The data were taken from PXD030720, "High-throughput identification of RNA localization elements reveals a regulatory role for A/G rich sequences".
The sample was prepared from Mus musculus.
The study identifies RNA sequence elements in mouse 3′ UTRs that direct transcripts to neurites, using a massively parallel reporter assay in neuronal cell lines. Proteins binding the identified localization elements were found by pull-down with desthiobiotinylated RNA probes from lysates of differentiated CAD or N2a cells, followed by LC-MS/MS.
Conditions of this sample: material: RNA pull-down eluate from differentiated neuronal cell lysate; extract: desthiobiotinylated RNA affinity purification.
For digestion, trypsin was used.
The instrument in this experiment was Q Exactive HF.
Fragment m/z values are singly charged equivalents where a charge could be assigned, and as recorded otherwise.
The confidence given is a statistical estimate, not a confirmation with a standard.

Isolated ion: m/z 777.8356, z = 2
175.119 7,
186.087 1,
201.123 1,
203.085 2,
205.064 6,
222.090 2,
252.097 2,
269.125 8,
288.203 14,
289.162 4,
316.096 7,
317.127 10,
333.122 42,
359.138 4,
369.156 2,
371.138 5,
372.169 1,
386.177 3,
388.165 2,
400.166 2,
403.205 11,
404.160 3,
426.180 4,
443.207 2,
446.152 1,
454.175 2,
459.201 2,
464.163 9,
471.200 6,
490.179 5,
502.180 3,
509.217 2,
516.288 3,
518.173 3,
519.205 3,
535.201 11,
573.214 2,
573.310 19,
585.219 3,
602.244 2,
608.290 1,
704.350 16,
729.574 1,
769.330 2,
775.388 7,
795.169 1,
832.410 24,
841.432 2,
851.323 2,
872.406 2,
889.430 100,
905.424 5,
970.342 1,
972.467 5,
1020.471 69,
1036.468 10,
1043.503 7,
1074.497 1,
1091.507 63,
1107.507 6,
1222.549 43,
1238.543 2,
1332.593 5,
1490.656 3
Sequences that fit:
  M(+15.99)GQMAMGGAMGINNR | 99%
Modified residues: oxidation on M1
Theoretical neutral mass: 1553.6571 Da
Matched intensity: 81%
Bond coverage: 13 of 14
From protein: Non-POU domain-containing octamer-binding protein (Nono, Q99K48)
Protein's organism: Mus musculus
Residues the ladder does not order: M1-G2
Annotated peaks:
175.119,y_1
289.162,y_2
403.205,y_3
516.288,y_4
573.310,y_5
704.350,y_6
775.388,y_7
832.410,y_8
889.430,y_9
1020.471,y_10
1091.507,y_11
1222.549,y_12
205.064,b_2
333.122,b_3
464.163,b_4
535.201,b_5
851.323,b_9
386.177,y_3-NH3
872.406,y_9-NH3
269.125,b_3-CH4SO
316.096,b_3-NH3
400.166,b_4-CH4SO
446.152,b_4-H2O
471.200,b_5-CH4SO
518.173,b_5-NH3
602.244,b_6-CH4SO
769.330,p-NH3(2+)
186.087,int(GQ)
203.085,int(MA)
317.127,int(GQM)
388.165,int(GQMA)